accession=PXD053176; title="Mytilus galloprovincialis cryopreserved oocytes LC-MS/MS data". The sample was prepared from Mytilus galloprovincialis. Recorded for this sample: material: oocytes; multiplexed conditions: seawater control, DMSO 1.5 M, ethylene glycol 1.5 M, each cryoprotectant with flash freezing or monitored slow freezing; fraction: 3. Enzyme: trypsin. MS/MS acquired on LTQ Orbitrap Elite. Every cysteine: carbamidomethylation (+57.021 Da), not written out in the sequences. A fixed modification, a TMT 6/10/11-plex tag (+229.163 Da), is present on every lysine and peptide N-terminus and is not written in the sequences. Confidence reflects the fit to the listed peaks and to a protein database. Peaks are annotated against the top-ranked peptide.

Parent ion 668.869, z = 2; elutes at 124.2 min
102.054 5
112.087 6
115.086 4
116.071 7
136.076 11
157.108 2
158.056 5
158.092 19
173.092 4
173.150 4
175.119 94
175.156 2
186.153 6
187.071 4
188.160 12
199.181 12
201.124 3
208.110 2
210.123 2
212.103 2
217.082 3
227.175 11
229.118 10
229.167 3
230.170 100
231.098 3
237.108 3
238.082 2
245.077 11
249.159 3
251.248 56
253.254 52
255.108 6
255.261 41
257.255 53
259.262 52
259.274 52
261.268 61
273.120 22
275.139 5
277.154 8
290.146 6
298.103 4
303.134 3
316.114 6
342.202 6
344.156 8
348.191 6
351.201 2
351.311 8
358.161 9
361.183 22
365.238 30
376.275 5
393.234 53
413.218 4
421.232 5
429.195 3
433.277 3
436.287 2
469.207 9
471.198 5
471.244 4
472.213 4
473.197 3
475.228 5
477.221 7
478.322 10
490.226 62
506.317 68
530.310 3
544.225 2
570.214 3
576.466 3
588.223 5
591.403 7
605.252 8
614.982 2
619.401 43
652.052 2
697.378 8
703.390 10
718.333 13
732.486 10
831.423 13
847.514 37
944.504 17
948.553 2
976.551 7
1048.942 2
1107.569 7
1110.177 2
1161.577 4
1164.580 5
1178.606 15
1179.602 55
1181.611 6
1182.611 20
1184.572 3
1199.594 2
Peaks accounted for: intact tag at 230.170, y1 at 175.119, b2 at 506.317, y4 at 490.226, b1 at 393.234, b3 at 619.401, b5 at 847.514, a1 at 365.238, y3 at 361.183, y2-NH3 at 273.120, y1-NH3 at 158.092, y8 at 944.504, y7 at 831.423, y6 at 718.333, Imm-Y at 136.076, a2 at 478.322, b4 at 732.486, internal-LDE at 358.161, y3-NH3 at 344.156, y5 at 605.252, b6 at 976.551, a3 at 591.403, Imm-R-NH3 at 112.087, internal-ILD at 342.202, y2 at 290.146, internal-DEA at 316.114, Imm-E at 102.054, y5-NH3 at 588.223, internal-DEA-H2O at 298.103, y4-H2O at 472.213, internal-ILDE at 471.244, internal-LDEA at 429.195, y4-NH3 at 473.197, y1-H2O at 157.108
Best match: YLILDEADR (confidence 99%)
Molecular formula: C57[13C]4H98N13[15N]O19
Monoisotopic mass: 1335.7237 Da
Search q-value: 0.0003